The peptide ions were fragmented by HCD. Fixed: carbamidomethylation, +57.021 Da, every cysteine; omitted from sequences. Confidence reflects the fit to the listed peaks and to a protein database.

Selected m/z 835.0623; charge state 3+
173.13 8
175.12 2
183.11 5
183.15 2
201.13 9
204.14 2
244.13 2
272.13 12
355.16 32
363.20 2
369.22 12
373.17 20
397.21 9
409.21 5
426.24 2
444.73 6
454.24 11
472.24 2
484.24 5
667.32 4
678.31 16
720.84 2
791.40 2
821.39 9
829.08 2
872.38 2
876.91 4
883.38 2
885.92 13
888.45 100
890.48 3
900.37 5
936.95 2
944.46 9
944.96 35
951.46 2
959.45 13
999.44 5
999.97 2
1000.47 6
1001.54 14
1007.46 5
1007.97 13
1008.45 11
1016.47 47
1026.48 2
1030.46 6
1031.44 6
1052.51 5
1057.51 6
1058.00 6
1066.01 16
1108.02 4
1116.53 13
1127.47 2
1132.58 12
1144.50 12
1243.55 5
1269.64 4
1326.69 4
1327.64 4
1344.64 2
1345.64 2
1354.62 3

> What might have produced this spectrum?
GDVTVNFENSNGHMIPIGEESTR
Match confidence: 99%

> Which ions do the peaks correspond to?
175.12 y1, 363.20 y3, 678.31 y6, 791.40 y7, 888.45 y8, 444.73 y8(2+), 1001.54 y9, 1132.58 y10, 1269.64 y11, 821.39 y15(2+), 885.92 y16(2+), 959.45 y17(2+), 1016.47 y18(2+), 1066.01 y19(2+), 1116.53 y20(2+), 272.13 b3, 373.17 b4, 472.24 b5, 876.91 y16-H2O(2+), 1007.46 y18-H2O(2+), 1007.97 y18-NH3(2+), 1108.02 y20-NH3(2+), 355.16 b4-H2O, 454.24 b5-H2O, 244.13 a3, 173.13 int VT-CO, 183.11 int VT-H2O, 201.13 int VT, 397.21 int PIGE